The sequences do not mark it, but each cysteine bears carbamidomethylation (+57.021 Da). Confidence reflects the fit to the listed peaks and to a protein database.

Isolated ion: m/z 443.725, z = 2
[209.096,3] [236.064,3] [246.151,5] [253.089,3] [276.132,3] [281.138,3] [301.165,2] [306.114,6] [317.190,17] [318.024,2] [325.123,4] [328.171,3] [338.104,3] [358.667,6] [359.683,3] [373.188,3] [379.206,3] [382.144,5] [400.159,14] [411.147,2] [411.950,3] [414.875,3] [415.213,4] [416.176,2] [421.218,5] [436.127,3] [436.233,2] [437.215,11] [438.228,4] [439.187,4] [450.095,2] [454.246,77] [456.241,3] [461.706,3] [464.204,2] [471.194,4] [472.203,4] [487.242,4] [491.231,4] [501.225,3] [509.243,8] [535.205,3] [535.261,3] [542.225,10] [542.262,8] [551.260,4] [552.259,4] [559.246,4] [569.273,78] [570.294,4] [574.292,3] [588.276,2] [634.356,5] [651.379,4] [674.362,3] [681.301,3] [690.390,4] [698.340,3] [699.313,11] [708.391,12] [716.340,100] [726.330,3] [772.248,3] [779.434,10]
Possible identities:
1) GLFDHAAR | 99%
Mods: none
Chemical formula: C39H59N13O11
Calculated monoisotopic mass: 885.4457 Da
Explained intensity: 60%
Cleavages seen: 6 of 7
Measured neutral mass: 885.435 Da
Specificity: one end was not made by the enzyme
Stretches of unproven order: A7-R8
Peaks accounted for:
[209.096,3] [none] [236.064,3] [none] [246.151,5] [y2] [253.089,3] [int. DH] [276.132,3] [y5-H2O 2+] [281.138,3] [none] [301.165,2] [none] [306.114,6] [none] [317.190,17] [y3] [318.024,2] [none] [325.123,4] [none] [328.171,3] [none] [338.104,3] [none] [358.667,6] [none] [359.683,3] [none] [373.188,3] [none] [379.206,3] [none] [382.144,5] [none] [400.159,14] [int. FDH] [411.147,2] [none] [411.950,3] [none] [414.875,3] [none] [415.213,4] [y7 2+] [416.176,2] [none] [421.218,5] [none] [436.127,3] [none] [436.233,2] [none] [437.215,11] [none] [438.228,4] [none] [439.187,4] [none] [450.095,2] [none] [454.246,77] [y4] [456.241,3] [none] [461.706,3] [none] [464.204,2] [none] [471.194,4] [int. FDHA] [472.203,4] [none] [487.242,4] [none] [491.231,4] [none] [501.225,3] [none] [509.243,8] [none] [535.205,3] [none] [535.261,3] [none] [542.225,10] [none] [542.262,8] [none] [551.260,4] [y5-H2O] [552.259,4] [none] [559.246,4] [none] [569.273,78] [y5] [570.294,4] [none] [574.292,3] [none] [588.276,2] [none] [634.356,5] [none] [651.379,4] [none] [674.362,3] [none] [681.301,3] [none] [690.390,4] [none] [698.340,3] [none] [699.313,11] [y6-NH3] [708.391,12] [none] [716.340,100] [y6] [726.330,3] [none] [772.248,3] [none] [779.434,10] [none]

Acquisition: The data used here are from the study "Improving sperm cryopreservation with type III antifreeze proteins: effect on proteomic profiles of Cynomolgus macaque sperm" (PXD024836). The sample: organism: Macaca fascicularis; material: sperm. Protease for the digest: trypsin. The measurements were made on timsTOF Pro.